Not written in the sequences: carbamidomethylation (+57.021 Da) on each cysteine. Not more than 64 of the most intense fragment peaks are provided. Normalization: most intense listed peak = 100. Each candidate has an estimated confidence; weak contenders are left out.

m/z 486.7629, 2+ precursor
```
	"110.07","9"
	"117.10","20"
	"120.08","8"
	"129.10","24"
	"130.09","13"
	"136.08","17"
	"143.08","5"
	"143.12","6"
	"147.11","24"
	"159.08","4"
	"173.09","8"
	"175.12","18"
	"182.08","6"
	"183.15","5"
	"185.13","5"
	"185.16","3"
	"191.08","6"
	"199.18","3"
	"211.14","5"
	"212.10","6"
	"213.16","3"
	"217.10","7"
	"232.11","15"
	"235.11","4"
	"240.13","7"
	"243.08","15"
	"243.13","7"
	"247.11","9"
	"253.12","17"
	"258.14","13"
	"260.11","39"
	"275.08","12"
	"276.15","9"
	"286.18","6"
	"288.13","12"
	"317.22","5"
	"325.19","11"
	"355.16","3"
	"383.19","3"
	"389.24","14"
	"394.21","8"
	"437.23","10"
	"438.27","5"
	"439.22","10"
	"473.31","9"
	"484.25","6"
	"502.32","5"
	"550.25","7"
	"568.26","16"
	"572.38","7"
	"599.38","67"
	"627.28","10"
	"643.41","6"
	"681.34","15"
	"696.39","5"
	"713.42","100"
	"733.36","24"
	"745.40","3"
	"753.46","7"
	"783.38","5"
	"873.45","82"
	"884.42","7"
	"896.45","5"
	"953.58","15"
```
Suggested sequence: VCNPIIT[Formyl]K
Posterior probability: 0.90
Modifications: formylation on T7
Molecular formula: C42H73N11O13S
Intensity explained: 56%
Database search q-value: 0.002
Peak identities: y1-H2O (129.10), y1-NH3 (130.09), y1 (147.11), int(PI-CO) (183.15), int(PI) (211.14), int(NP) (212.10), a2 (232.11), int(IT[Formyl]) (243.13), y2-H2O (258.14), b2 (260.11), int(CN) (275.08), y2 (276.15), int(NPI) (325.19), y3 (389.24), y7²⁺ (437.23), int(NPII) (438.27), y4 (502.32), y5 (599.38), y6-NH3 (696.39), y6 (713.42), y7 (873.45)

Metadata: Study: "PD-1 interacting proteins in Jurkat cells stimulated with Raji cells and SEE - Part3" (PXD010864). Source species: Homo sapiens. Peptides were produced with trypsin as the protease. The peptides were measured on Orbitrap Fusion Lumos. The peak lists were processed by MaxQuant, which moves fragments of known charge to their 1+ m/z.